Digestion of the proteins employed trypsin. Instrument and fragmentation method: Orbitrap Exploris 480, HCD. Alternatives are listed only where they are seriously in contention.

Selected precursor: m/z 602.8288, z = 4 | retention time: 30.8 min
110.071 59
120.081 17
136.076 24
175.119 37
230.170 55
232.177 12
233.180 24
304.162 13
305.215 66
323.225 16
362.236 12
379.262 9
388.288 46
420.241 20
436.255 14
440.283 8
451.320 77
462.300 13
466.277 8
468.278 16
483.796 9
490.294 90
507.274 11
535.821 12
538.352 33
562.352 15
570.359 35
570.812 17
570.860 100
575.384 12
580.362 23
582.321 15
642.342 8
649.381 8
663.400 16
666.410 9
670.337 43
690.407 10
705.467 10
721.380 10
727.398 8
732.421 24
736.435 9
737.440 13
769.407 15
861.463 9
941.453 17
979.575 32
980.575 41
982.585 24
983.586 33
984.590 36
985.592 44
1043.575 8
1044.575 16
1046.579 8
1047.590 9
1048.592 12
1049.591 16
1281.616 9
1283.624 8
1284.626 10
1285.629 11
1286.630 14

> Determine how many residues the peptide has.
It contains 12 residues.

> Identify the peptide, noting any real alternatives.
{"[TMTpro]-GQIEEQK[TMTpro]EMM[Oxidation]EK[TMTpro]": "95%", "[TMTpro]-GQIEEQK[TMTpro]EM[Oxidation]MEK[TMTpro]": "5%"}
The fragments leave the site open.

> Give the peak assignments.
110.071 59 unknown
120.081 17 unknown
136.076 24 unknown
175.119 37 unknown
230.170 55 unknown
232.177 12 unknown
233.180 24 unknown
304.162 13 unknown
305.215 66 tag ion
323.225 16 unknown
362.236 12 b1
379.262 9 unknown
388.288 46 unknown
420.241 20 unknown
436.255 14 unknown
440.283 8 unknown
451.320 77 y1
462.300 13 a2
466.277 8 unknown
468.278 16 unknown
483.796 9 unknown
490.294 90 b2
507.274 11 unknown
535.821 12 unknown
538.352 33 unknown
562.352 15 y2-H2O
570.359 35 unknown
570.812 17 unknown
570.860 100 unknown
575.384 12 a3
580.362 23 y2
582.321 15 unknown
642.342 8 unknown
649.381 8 unknown
663.400 16 y3-CH4SO
666.410 9 unknown
670.337 43 unknown
690.407 10 unknown
705.467 10 unknown
721.380 10 unknown
727.398 8 y3
732.421 24 b4
736.435 9 unknown
737.440 13 unknown
769.407 15 unknown
861.463 9 b5
941.453 17 unknown
979.575 32 unknown
980.575 41 unknown
982.585 24 unknown
983.586 33 unknown
984.590 36 unknown
985.592 44 unknown
1043.575 8 unknown
1044.575 16 unknown
1046.579 8 unknown
1047.590 9 unknown
1048.592 12 unknown
1049.591 16 unknown
1281.616 9 unknown
1283.624 8 unknown
1284.626 10 unknown
1285.629 11 unknown
1286.630 14 unknown

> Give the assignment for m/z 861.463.
m/z 861.463 = b5; the first 5 residues (GQIEE), charge 1+.

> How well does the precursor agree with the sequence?
m/z (calc) = 602.8300; error = -2.0 ppm.

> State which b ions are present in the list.
b1, b2, b4 and b5.

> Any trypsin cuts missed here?
missed=1; after K7.